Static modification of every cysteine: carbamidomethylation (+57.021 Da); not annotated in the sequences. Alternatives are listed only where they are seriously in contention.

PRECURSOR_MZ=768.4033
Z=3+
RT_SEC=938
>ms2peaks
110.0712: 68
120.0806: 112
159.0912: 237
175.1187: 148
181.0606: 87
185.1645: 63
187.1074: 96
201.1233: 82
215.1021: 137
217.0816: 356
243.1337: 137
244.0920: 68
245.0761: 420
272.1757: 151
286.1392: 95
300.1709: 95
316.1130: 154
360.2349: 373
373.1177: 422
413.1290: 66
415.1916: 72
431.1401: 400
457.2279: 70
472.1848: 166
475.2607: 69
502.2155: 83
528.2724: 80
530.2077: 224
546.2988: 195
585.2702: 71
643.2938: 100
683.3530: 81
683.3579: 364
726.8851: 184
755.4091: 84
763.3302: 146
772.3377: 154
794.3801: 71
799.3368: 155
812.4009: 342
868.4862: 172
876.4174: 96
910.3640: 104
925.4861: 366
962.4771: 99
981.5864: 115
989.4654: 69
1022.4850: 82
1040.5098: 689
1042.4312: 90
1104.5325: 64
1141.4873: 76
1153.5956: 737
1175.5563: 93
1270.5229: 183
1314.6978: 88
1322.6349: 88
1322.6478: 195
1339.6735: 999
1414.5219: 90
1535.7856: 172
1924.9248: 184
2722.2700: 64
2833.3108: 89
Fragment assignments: 175.1187: y1+ +R, 763.3302: y5+, 876.4174: y6+ +L, 1104.5325: y8+ +DL, 1175.5563: y9+ +A, 1322.6349: y10+ +F, 755.4091: b6+, 868.4862: b7+ +I, 981.5864: b8+ +L, 1314.6978: b11+ +FAD, 457.2279: y3-H2O+, 110.0712: imm(H), 120.0806: imm(F)
Top candidate: LRDQELILFADLLCQYHR (confidence 0.90)
Mods: only the fixed ones
Molecular formula: C103H163N29O29S
Cleavages seen: 9 of 17
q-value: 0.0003
Neutral mass: 2302.188 Da
Order taken from the database: L1-L6, C14-H17

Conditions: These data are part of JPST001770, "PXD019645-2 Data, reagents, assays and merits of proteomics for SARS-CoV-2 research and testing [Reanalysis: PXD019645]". The digest was prepared with trypsin. Instrument = Orbitrap Fusion Lumos.